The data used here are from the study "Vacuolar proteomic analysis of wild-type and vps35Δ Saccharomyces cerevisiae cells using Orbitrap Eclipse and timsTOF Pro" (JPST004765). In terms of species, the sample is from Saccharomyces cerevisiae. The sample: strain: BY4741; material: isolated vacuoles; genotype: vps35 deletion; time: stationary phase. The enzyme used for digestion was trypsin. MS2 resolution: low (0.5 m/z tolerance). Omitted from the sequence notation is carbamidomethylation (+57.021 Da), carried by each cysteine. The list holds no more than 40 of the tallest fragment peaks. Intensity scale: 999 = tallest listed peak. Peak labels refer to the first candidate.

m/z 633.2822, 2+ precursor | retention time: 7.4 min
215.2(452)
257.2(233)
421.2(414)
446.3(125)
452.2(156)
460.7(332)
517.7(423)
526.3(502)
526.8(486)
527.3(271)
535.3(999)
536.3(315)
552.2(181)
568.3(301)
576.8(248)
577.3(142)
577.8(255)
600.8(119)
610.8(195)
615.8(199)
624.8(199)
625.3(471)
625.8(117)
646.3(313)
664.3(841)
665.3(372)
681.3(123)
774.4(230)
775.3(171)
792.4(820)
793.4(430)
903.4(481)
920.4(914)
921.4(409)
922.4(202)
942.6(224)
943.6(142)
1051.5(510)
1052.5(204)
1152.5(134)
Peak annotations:
- 421.2: y3
- 535.3: y4
- 664.3: y5
- 792.4: y6
- 920.4: y7
- 460.7: y7++
- 1051.5: y8
- 526.3: y8++
- 1152.5: y9
- 576.8: y9++
- 215.2: b2
- 774.4: y6-H2O
- 446.3: a4
- 536.3: y4 iso1
- 665.3: y5 iso1
- 793.4: y6 iso1
- 921.4: y7 iso1
- 1052.5: y8 iso1
Sequence: LTMQQENCNK - near certain, 99%
PTMs: only the fixed ones
Calculated mass: 1264.5540 Da
Precursor error: -3.3 ppm
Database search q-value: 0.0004
Protein's organism: Saccharomyces cerevisiae
Measured neutral mass: 1264.550 Da